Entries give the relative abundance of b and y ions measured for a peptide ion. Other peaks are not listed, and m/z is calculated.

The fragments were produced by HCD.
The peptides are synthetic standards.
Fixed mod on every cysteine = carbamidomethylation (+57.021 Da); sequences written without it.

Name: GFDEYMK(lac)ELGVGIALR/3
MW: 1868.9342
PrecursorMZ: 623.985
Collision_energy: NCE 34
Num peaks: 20
175.119 21 y1
205.097 10 b2
288.203 7 y2
320.124 11 b3
359.240 17 y3
449.167 5 b4
472.324 14 y4
529.346 100 y5
564.343 2 y10++
612.230 3 b5
628.414 19 y6
685.436 86 y7
743.271 3 b6
756.358 4 b13++
798.520 27 y8
927.562 19 y9
943.387 4 b7
1072.429 5 b8
1127.678 10 y10
1258.719 2 y11

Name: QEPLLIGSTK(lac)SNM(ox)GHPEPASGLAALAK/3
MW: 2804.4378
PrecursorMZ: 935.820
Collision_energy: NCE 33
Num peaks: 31
147.113 16 y1
218.150 27 y2
258.108 36 b2
331.234 20 y3
355.161 16 b3
402.271 19 y4
468.245 12 b4
473.308 16 y5
581.329 18 b5
643.414 7 y7
694.413 7 b6
730.446 9 y8
790.398 4 y16++
833.914 14 y17++
898.536 48 y10
933.973 9 y18++
984.496 9 y19++
1027.578 6 y11
1028.012 16 y20++
1038.507 6 b19++
1056.523 84 y21++
1113.065 37 y22++
1124.631 100 y12
1169.607 14 y23++
1226.149 3 y24++
1226.663 5 b11
1261.690 6 y13
1274.676 9 y25++
1318.711 10 y14
1666.822 5 y17
1866.938 3 y18

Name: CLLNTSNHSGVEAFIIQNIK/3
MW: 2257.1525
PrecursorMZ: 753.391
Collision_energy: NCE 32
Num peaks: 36
147.113 22 y1
260.197 10 y2
274.122 100 b2
364.737 2 y6++
374.240 25 y3
387.206 37 b3
470.719 1 b8++
501.249 5 b4
502.298 31 y4
542.746 3 b10++
592.280 5 b11++
602.297 1 b5
615.382 39 y5
656.801 7 b12++
689.329 4 b6
692.320 27 b13++
728.401 13 y13++
728.466 33 y6
765.854 3 b14++
785.423 2 y14++
828.939 4 y15++
875.535 28 y7
879.463 12 y16++
936.484 35 y17++
942.967 2 b17++
946.572 14 y8
993.026 38 y18++
1027.463 1 b9
1049.568 4 y19++
1075.615 13 y9
1084.484 6 b10
1183.552 3 b11
1231.704 15 y11
1312.595 2 b12
1318.737 13 y12
1383.632 2 b13

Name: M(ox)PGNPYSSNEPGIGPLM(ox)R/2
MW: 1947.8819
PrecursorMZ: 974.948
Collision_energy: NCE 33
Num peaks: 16
175.119 54 y1
245.095 35 b2
302.117 16 b3
416.160 62 b4
532.291 10 y4
589.313 52 y5
676.276 10 b6
767.372 14 y14++
856.471 100 y8
985.514 5 y9
1099.556 21 y10
1186.589 31 y11
1273.620 37 y12
1436.684 19 y13
1533.737 59 y14
1647.780 6 y15

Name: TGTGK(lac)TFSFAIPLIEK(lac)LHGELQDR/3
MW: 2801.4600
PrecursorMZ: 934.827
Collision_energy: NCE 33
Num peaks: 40
159.076 8 b2
175.119 15 y1
260.124 6 b3
290.146 3 y2
317.146 3 b4
418.204 6 y3
427.709 7 y7++
484.251 3 y8++
517.262 10 b5
531.289 10 y4
584.309 5 y9++
618.309 4 b6
648.831 4 y10++
660.331 5 y5
705.373 9 y11++
717.353 44 y6
761.915 3 y12++
765.378 2 b7
810.441 94 y13++
852.410 2 b8
854.411 49 y7
866.983 12 y14++
902.502 8 y15++
967.496 24 y8
976.036 5 y16++
999.478 1 b9
1019.552 9 y17++
1070.515 3 b10
1093.086 4 y18++
1143.610 5 y19++
1167.612 20 y9
1183.599 2 b11
1280.652 1 b12
1296.654 29 y10
1393.736 1 b13
1409.738 15 y11
1522.822 5 y12
1619.875 100 y13
1732.959 4 y14
1803.996 2 y15

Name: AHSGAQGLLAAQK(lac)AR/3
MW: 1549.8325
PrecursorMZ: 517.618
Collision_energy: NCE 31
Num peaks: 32
175.119 99 y1
209.103 10 b2
212.601 1 b5++
223.640 2 y3++
246.156 35 y2
276.630 6 b6++
287.669 2 y4++
296.135 7 b3
305.141 14 b7++
323.188 7 y5++
353.157 21 b4
358.706 3 y6++
361.683 10 b8++
418.225 25 b9++
424.194 5 b5
446.272 29 y3
453.743 2 b10++
489.262 11 b11++
500.301 64 y9++
552.253 7 b6
574.331 54 y4
609.274 73 b7
645.368 68 y5
653.349 6 b13++
716.405 100 y6
722.358 96 b8
829.489 42 y7
835.442 15 b9
906.479 8 b10
942.573 1 y8
977.516 5 b11
1105.575 4 b12

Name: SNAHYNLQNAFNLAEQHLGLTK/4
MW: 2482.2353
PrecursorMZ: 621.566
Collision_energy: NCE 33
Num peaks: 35
147.113 24 y1
202.082 13 b2
248.160 23 y2
334.708 3 y6++
344.146 8 b6++
361.245 5 y3
398.737 5 y7++
400.688 15 b7++
410.178 23 b4
418.266 37 y4
463.259 6 y8++
464.717 7 b8++
498.777 24 y9++
521.739 9 b9++
531.350 26 y5
555.319 24 y10++
557.257 12 b10++
573.242 25 b5
612.341 20 y11++
668.409 32 y6
685.875 26 y12++
687.284 100 b6
721.394 16 y13++
761.394 6 y20+++
778.415 9 y14++
796.468 19 y7
800.369 61 b7
925.510 47 y8
928.427 21 b8
996.547 84 y9
1042.470 5 b9
1109.631 27 y10
1113.507 11 b10
1223.674 22 y11
1370.743 5 y12

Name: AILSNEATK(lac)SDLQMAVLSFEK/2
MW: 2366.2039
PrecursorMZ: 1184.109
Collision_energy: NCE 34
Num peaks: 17
147.113 27 y1
185.128 79 b2
276.155 29 y2
298.213 26 b3
385.245 18 b4
423.224 43 y3
510.256 100 y4
583.318 13 y10++
623.340 89 y5
628.330 14 b6
722.408 51 y6
793.445 37 y7
924.486 31 y8
1052.544 21 y9
1280.656 13 y11
1367.688 38 y12
1567.804 9 y13

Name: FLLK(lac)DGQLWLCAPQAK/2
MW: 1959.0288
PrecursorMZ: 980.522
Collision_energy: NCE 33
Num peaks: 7
147.113 11 y1
218.150 12 y2
261.160 72 b2
374.244 12 b3
443.261 100 y4
514.298 27 y5
574.360 7 b4

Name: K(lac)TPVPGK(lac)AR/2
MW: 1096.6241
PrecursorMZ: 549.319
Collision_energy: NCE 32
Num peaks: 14
175.119 16 y1
300.677 22 y5++
302.171 21 b2
398.737 3 y7++
399.224 7 b3
446.272 1 y3
449.261 4 y8++
498.292 1 b4
503.294 3 y4
600.346 61 y5
699.415 6 y6
796.468 100 y7
852.483 1 b7
897.515 3 y8

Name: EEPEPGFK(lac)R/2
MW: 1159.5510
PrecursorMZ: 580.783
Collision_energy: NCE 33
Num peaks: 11
175.119 10 y1
259.092 6 b2
290.166 1 y4++
338.692 38 y5++
375.235 3 y2
451.740 9 y7++
522.303 2 y3
579.325 8 y4
676.378 100 y5
805.420 6 y6
902.473 30 y7

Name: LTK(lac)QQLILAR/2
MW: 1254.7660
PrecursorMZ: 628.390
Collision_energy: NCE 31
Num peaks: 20
175.119 50 y1
215.139 22 b2
246.156 36 y2
336.190 1 b5++
357.237 3 y6++
359.240 72 y3
415.255 6 b3
472.324 34 y4
521.324 22 y8++
543.314 8 b4
571.848 6 y9++
585.408 37 y5
671.372 7 b5
713.467 76 y6
784.456 4 b6
841.525 100 y7
897.540 2 b7
1010.624 1 b8
1041.641 53 y8
1142.689 8 y9